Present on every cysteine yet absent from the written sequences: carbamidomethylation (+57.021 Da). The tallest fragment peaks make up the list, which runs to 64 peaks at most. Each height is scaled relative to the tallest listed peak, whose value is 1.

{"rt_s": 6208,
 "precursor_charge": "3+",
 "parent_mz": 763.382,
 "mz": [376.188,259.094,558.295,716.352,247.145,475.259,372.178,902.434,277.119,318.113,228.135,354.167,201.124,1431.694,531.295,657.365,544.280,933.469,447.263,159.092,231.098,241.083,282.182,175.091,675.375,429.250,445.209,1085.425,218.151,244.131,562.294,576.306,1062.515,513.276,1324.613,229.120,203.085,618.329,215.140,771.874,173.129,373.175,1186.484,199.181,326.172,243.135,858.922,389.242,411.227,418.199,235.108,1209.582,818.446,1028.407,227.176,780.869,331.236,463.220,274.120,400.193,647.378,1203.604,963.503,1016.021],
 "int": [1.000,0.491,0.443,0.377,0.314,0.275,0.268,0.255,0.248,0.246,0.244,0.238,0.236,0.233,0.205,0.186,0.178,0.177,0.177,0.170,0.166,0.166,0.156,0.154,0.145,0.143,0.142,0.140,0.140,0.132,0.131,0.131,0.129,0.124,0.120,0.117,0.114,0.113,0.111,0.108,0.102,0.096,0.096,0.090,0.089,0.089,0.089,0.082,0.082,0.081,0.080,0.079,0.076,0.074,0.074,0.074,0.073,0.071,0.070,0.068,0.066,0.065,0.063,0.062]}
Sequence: EELLSGVEPMNEEDKAWLAK [good, 90%]
Matched intensity: 34%
Backbone bonds with an ion: 9 of 19
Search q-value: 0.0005
Organism: Nematostella vectensis
Neutral mass: 2287.124 Da
Cleavage: one end was not made by the enzyme
Annotation: 159.092 = Imm-W | 201.124 = y2-17 | 218.151 = y2 | 231.098 = a2 | 241.083 = b2-18 | 244.131 = int SGV | 259.094 = b2 | 326.172 = int VEP | 331.236 = y3 | 354.167 = b3-18 | 372.178 = b3 | 373.175 = int EDK | 716.352 = y12^2+ | 771.874 = y13-18^2+ | 780.869 = y13^2+ | 858.922 = y15^2+ | 902.434 = y16^2+ | 1062.515 = b19-18^2+ | 1203.604 = y10 | 1431.694 = y12

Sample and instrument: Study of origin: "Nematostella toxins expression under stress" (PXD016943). The sample under study is from Nematostella vectensis. Sample details: material: whole polyps (3 females pooled); strain: North Carolina population; treatment: control (20 °C, normal conditions). For digestion, trypsin was used. Instrument = Q Exactive; fragmentation = HCD.